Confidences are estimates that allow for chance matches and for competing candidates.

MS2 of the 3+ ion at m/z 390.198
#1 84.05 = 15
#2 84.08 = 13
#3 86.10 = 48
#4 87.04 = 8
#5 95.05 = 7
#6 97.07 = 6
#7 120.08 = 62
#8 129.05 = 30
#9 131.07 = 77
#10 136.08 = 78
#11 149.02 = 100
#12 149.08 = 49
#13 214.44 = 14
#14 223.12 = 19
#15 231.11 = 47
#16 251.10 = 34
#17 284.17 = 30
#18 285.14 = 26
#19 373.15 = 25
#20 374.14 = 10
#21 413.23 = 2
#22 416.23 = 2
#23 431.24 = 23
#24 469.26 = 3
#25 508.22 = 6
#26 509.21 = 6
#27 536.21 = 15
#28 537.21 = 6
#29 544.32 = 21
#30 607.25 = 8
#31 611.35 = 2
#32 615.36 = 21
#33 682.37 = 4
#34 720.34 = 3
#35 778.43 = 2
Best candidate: QFDYALFHK (99%)
PTMs: none
Calculated monoisotopic mass: 1167.5713 Da
Intensity explained: 49%
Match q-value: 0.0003
From protein: Rhoptry-associated protein 2 (PF3D7_0501600, Q8I484)
Protein positions: 314-322
Measured neutral mass: 1167.572 Da
Peak identities:
#1 84.05 = 15 <imm. Q-NH3>
#2 84.08 = 13 <imm. K-NH3>
#3 86.10 = 48 <imm. L/I>
#4 87.04 = 8 <n/a>
#5 95.05 = 7 <n/a>
#6 97.07 = 6 <n/a>
#7 120.08 = 62 <imm. F>
#8 129.05 = 30 <n/a>
#9 131.07 = 77 <n/a>
#10 136.08 = 78 <imm. Y>
#11 149.02 = 100 <n/a>
#12 149.08 = 49 <n/a>
#13 214.44 = 14 <n/a>
#14 223.12 = 19 <n/a>
#15 231.11 = 47 <n/a>
#16 251.10 = 34 <n/a>
#17 284.17 = 30 <y2>
#18 285.14 = 26 <int FH>
#19 373.15 = 25 <b3-H2O>
#20 374.14 = 10 <b3-NH3>
#21 413.23 = 2 <n/a>
#22 416.23 = 2 <n/a>
#23 431.24 = 23 <y3>
#24 469.26 = 3 <int ALFH>
#25 508.22 = 6 <n/a>
#26 509.21 = 6 <n/a>
#27 536.21 = 15 <b4-H2O>
#28 537.21 = 6 <n/a>
#29 544.32 = 21 <y4>
#30 607.25 = 8 <b5-H2O>
#31 611.35 = 2 <n/a>
#32 615.36 = 21 <y5>
#33 682.37 = 4 <n/a>
#34 720.34 = 3 <b6-H2O>
#35 778.43 = 2 <y6>

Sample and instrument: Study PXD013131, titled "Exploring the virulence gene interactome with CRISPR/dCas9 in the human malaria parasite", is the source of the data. The analysed material came from Plasmodium falciparum 3D7. The study identifies proteins associated with var virulence gene regulatory elements in Plasmodium falciparum by targeting a tagged, catalytically inactive Cas9 to var promoters or introns, cross-linking, and immunoprecipitating chromatin for label-free proteomics. A non-targeted dCas9 strain served as background control, with replicate immunoprecipitations per strain. Sample details: strain: 3D7. Cleavage enzyme: trypsin. Measured on Q Exactive HF-X (HCD).